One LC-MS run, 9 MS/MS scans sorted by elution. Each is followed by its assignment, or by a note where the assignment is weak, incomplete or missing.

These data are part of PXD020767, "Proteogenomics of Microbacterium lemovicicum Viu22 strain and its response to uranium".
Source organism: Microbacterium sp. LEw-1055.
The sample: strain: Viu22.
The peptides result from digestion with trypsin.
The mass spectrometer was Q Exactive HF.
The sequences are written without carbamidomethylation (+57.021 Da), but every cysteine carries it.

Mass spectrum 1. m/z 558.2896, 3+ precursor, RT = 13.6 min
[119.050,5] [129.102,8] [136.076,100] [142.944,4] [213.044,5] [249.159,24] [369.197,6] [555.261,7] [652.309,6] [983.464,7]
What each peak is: 369.20 is y_3, 555.26 is y_5, 652.31 is y_6, 983.46 is y_9, 249.16 is a_2, 136.08 is immonium Y
Possible identities:
1) YLEKRPYAPGEHGR, highly likely
Modified residues: none
Monoisotopic mass: 1671.8481 Da
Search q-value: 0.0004

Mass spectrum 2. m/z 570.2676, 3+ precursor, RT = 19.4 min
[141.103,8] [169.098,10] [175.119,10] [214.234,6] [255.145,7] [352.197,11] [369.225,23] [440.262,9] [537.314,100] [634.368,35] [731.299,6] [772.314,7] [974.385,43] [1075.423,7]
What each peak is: 175.12 is y_1, 369.23 is y_3, 440.26 is y_4, 537.31 is y_5, 634.37 is y_6, 772.31 is b_8, 974.39 is b_10, 1075.42 is b_11, 255.15 is y_2-NH3, 352.20 is y_3-NH3, 141.10 is PA-CO internal, 169.10 is PA internal
Possible identities:
1) GGEGRDEASDTPPAPPR, highly likely
Modified residues: none
Monoisotopic mass: 1707.7812 Da
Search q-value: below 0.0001

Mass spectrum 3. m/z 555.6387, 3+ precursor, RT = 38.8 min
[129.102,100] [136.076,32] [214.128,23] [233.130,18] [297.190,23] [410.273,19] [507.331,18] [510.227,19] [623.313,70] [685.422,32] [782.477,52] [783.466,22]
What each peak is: 685.42 is y_6, 782.48 is y_7, 510.23 is b_5, 623.31 is b_6, 129.10 is y_1-H2O, 297.19 is PAK internal, 410.27 is PAKL internal, 507.33 is PPAKL internal, 136.08 is immonium Y
Possible identities:
1) VTGHDIPYPPAKLEK, highly likely
Modified residues: none
Monoisotopic mass: 1663.8934 Da
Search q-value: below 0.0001

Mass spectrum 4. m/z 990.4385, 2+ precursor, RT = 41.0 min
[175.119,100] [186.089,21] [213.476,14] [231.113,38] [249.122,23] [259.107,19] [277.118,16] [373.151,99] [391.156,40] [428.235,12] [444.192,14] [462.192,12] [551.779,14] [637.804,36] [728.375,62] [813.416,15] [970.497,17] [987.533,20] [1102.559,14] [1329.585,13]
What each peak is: 175.12 is y_1, 987.53 is y_9, 1102.56 is y_10, 551.78 is y_10++, 637.80 is y_12++, 277.12 is b_2, 391.16 is b_3, 462.19 is b_4, 428.24 is y_3-NH3, 728.38 is y_7-NH3, 970.50 is y_9-NH3, 259.11 is b_2-H2O, 373.15 is b_3-H2O, 444.19 is b_4-H2O, 249.12 is a_2
Possible identities:
1) EFNAEDGDDELGSGVNRR, highly likely
Modified residues: none
Monoisotopic mass: 1978.8617 Da
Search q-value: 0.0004

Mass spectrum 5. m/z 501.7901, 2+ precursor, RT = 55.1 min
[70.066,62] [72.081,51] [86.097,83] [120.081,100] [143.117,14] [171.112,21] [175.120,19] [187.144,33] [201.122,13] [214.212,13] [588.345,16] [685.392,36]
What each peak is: 175.12 is y_1, 588.35 is y_5, 685.39 is y_6, 171.11 is b_2, 143.12 is a_2, 70.07 is immonium P, 72.08 is immonium V, 86.10 is immonium L/I, 120.08 is immonium F
Possible identities:
1) VAFPLAQTR, almost certain
Modified residues: none
Monoisotopic mass: 1001.5658 Da
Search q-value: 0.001

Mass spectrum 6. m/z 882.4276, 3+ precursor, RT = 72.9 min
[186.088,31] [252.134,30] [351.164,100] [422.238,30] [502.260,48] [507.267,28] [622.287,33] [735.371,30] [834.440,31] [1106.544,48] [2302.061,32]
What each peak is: 507.27 is y_4, 622.29 is y_5, 735.37 is y_6, 834.44 is y_7, 1106.54 is y_11, 351.16 is b_4-H2O
Possible identities:
1) EPAAVSGAANESGQAAQGGSAVLDQFGR, about even

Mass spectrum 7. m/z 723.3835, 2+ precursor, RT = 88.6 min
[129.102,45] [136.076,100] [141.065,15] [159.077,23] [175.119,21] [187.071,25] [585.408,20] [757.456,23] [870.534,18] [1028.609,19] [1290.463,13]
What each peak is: 175.12 is y_1, 585.41 is y_5, 757.46 is y_7, 870.53 is y_8, 1028.61 is y_10, 187.07 is b_2, 159.08 is a_2
Possible identities:
1) GESGSGTLGDILALR, highly likely
Modified residues: none
Monoisotopic mass: 1444.7522 Da
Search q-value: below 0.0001

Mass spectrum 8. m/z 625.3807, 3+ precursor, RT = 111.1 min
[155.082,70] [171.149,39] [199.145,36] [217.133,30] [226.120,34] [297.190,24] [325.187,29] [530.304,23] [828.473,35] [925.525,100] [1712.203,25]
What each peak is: 828.47 is y_8, 925.53 is y_9, 199.15 is b_2, 171.15 is a_2, 155.08 is PG internal, 226.12 is PGA internal, 325.19 is PGAV internal
Possible identities:
1) VVVTLPGAVLPGPFPIAAR, about even

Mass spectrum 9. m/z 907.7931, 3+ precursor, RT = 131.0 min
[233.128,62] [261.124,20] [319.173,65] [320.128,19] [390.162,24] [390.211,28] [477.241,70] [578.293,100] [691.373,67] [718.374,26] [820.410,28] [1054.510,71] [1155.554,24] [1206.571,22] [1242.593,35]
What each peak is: 319.17 is y_3, 390.21 is y_4, 477.24 is y_5, 578.29 is y_6, 691.37 is y_7, 820.41 is y_8, 1054.51 is y_10, 1155.55 is y_11, 1242.59 is y_12, 718.37 is b_7-H2O, 233.13 is PY-CO internal, 261.12 is PY internal
Possible identities:
1) ISSYITALIAGPYESTFSELTSASGR, highly likely
Modified residues: none
Monoisotopic mass: 2720.3545 Da
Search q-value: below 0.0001